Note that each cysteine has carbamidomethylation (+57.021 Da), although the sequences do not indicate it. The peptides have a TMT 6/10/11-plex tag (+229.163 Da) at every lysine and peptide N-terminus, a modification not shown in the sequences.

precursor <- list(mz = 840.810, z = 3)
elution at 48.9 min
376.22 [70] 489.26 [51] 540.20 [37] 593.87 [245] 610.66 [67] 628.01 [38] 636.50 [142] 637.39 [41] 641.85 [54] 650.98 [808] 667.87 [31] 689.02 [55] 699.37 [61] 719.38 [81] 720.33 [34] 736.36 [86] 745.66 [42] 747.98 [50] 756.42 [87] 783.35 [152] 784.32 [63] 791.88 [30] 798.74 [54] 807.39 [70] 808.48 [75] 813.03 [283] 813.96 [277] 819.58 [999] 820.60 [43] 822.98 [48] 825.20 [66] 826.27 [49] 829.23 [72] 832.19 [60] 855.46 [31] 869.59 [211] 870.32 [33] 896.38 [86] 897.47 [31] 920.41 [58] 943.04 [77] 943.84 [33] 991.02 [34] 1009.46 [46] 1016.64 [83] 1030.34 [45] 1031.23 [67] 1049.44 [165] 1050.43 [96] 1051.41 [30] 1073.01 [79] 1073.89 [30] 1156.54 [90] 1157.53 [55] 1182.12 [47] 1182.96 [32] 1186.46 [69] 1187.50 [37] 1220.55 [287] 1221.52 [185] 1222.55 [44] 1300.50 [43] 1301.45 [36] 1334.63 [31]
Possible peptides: {"FYPGLLEHNPNLLFM[Oxidation]LK": "very high, 99%"}
Elemental formula: C115[13C]8H188N24[15N]2O28S
Calculated monoisotopic mass: 2519.4016 Da
Share of listed intensity explained: 57%
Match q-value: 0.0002
Source protein: Ran-binding protein 10 (RANBP10, Q6VN20)
Order not shown by the fragments: F1-Y2, P3-L5
What each peak is:
650.98 b9^2
1220.55 y8
813.03 b12^2
593.87 b8^2
869.59 b13^2
1221.52 y8 iso1
1049.44 b7
783.35 y4
636.50 y3
1050.43 b7 iso1
756.42 b11^2
736.36 y10^2
896.38 y5
1016.64 b15^2
376.22 y1
807.39 b5
1186.46 b8
610.66 y8^2
784.32 y4 iso1
699.37 b10^2
920.41 b6
489.26 y2
1009.46 y6
1300.50 b9
1187.50 b8 iso1
540.20 b2
1301.45 b9 iso1
991.02 y15^2
897.47 y5 iso1
1334.63 y9
667.87 y9^2

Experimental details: Organism of origin: Homo sapiens. The sample: material: cultured cells (cell lysate); medium: RPMI with 10% FBS. The sample was digested using trypsin. The instrument in this experiment was Orbitrap Fusion Lumos; ions were fragmented by CID. Fragment tolerance: 0.5 m/z.